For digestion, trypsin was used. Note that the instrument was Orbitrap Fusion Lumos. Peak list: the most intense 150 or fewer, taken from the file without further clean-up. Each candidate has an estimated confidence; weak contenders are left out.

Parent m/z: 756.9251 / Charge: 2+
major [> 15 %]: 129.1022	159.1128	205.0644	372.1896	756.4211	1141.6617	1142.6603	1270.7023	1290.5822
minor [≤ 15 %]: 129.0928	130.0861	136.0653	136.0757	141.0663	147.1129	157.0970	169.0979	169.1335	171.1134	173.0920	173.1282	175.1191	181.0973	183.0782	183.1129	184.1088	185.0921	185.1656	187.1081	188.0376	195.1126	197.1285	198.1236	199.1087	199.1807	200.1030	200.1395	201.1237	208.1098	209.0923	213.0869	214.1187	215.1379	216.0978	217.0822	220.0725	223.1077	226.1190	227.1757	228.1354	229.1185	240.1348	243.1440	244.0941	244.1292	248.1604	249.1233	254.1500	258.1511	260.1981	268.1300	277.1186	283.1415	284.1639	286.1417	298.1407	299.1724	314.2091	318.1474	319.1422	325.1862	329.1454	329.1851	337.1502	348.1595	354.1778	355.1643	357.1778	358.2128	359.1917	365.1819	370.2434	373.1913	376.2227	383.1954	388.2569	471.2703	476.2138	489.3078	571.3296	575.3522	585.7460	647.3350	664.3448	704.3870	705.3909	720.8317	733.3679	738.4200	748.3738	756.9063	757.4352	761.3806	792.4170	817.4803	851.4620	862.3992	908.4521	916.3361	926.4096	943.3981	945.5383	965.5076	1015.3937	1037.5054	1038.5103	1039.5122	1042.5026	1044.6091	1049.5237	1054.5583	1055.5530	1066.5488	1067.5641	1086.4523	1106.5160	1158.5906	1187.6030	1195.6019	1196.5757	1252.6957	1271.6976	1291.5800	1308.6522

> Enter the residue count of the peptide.
A total of 13 residues.

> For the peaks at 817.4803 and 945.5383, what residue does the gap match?
With a residue mass of 128.0586, glutamine (Q) matches the gap of 128.0580.

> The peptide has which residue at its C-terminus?
R, arginine.

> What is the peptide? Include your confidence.
NKEPVQLESLSIR
Confidence: 99%

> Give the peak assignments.
1141.6617 [y10], 1270.7023 [y11], 372.1896 [b3], 1142.6603 [y10 isotope], 175.1191 [y1], 704.3870 [y6], 243.1440 [b2], 945.5383 [y8], 226.1190 [b2-NH3], 354.1778 [b3-H2O], 817.4803 [y7], 355.1643 [b3-NH3], 575.3522 [y5], 1044.6091 [y9], 1271.6976 [y11 isotope], 325.1862 [int(PVQ)], 314.2091 [int(LSI)], 705.3909 [y6 isotope], 571.3296 [y10 2+], 373.1913 [b3 isotope], 358.2128 [y3-NH3], 792.4170 [b7-NH3], 1252.6957 [y11-H2O]
Apparently also in the isolation window: GM[Oxidation]LETNFNTLQTK/2 at m/z 756.87, with 147.1129 [y1], 205.0644 [b2], 248.1604 [y2], 318.1474 [b3], 376.2227 [y3], 489.3078 [y4], 851.4620 [y7], 965.5076 [y8], 1066.5488 [y9], 1195.6019 [y10]